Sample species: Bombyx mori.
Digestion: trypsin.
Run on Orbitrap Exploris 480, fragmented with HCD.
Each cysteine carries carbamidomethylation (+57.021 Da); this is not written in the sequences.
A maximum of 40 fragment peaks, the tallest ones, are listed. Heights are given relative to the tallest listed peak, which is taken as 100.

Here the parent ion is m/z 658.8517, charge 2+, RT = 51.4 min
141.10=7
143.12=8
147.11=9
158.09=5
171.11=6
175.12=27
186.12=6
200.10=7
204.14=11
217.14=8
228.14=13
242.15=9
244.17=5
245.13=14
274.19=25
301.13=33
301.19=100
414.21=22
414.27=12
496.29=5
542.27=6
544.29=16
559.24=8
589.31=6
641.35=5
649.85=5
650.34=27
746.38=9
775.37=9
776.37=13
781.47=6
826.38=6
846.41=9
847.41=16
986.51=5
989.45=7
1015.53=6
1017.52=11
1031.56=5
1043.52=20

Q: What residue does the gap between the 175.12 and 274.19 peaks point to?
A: Here the gap is 99.07, a match for valine (V) with its residue mass of 99.07.

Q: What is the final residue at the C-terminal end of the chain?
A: Arginine, i.e. R.

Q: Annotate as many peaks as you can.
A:
* 158.09 = y1-NH3
* 175.12 = y1
* 274.19 = y2
* 649.85 = prec-H2O^2
* 650.34 = prec-NH3^2
* 746.38 = b6
* 781.47 = y7
* 1015.53 = a9
* 1031.56 = y9
* 1043.52 = b9

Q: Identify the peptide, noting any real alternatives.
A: REYSPLPAEVR
Match probability: 0.99